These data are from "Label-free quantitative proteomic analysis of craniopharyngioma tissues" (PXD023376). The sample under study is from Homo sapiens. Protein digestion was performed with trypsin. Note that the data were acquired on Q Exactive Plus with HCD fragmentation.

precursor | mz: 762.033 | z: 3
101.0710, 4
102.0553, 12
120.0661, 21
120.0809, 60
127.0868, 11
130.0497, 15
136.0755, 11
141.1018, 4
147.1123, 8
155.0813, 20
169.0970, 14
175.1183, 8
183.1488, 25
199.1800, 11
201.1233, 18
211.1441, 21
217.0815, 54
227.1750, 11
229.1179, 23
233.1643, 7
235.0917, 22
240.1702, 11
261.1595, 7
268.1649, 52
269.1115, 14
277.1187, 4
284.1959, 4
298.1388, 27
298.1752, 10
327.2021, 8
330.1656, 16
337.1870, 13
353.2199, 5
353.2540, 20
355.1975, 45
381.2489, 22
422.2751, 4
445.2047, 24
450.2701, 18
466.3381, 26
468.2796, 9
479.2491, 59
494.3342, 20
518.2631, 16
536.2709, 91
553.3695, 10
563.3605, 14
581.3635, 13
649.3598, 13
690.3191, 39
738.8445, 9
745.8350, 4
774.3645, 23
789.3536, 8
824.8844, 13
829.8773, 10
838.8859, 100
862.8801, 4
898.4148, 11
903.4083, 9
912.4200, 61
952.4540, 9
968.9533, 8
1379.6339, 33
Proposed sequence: VSGQGLHEGHTFEPAEFIIDT
Confidence in the match: highly likely, 90%
Theoretical neutral mass: 2283.0808 Da
From protein: Filamin-A (FLNA, P21333)
Organism: Homo sapiens
Observed mass: 2283.077 Da
Cleavage: one end was not made by the enzyme
Residues the ladder does not order: V1-E13
Peak assignments: y1+ +T at 120.0661, y2+ +D at 235.0917, b13+ at 1379.6339, b13++ at 690.3191, b14++ +P at 738.8445, b15++ +A at 774.3645, b16++ +E at 838.8859, b17++ +F at 912.4200, b18++ +I at 968.9533, y1-H2O+ at 102.0553, y2-H2O+ at 217.0815, y3-H2O+ at 330.1656, b2-H2O+ at 169.0970, b16-H2O++ at 829.8773, b17-H2O++ at 903.4083, int. EPA at 298.1388, int. FEPA at 445.2047, Imm-Q at 101.0710, Imm-F at 120.0809